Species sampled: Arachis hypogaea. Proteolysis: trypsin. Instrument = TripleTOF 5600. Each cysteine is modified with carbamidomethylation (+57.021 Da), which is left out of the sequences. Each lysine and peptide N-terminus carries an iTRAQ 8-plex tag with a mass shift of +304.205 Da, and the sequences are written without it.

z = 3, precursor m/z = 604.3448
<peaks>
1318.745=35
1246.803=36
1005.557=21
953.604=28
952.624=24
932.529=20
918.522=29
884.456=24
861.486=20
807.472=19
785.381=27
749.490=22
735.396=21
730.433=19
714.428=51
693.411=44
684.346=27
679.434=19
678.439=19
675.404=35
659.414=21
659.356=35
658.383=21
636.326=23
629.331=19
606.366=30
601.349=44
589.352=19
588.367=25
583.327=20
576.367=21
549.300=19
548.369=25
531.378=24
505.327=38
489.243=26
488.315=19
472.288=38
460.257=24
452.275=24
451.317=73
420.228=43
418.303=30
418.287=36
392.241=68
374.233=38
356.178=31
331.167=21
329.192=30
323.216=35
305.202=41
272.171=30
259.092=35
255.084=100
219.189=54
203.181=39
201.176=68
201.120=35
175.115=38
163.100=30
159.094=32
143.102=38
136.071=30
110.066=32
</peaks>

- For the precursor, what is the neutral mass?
  Taking the proton mass 1.00728 off the m/z and then multiplying by 3 gives 1810.013 Da.

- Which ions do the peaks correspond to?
  272.17 [y2 +PR], 472.29 [y4 +VT], 714.43 [y6 +LE], 861.49 [y7 +F], 918.52 [y8 +G], 392.24 [b1 +S], 505.33 [b2 +I], 606.37 [b3 +T], 693.41 [b4 +S], 583.33 [y5-H2O], 588.37 [b3-H2O], 675.40 [b4-H2O], 932.53 [b7-H2O]

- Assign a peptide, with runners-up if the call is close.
  1. SITSLSGFLEVTPR (very high)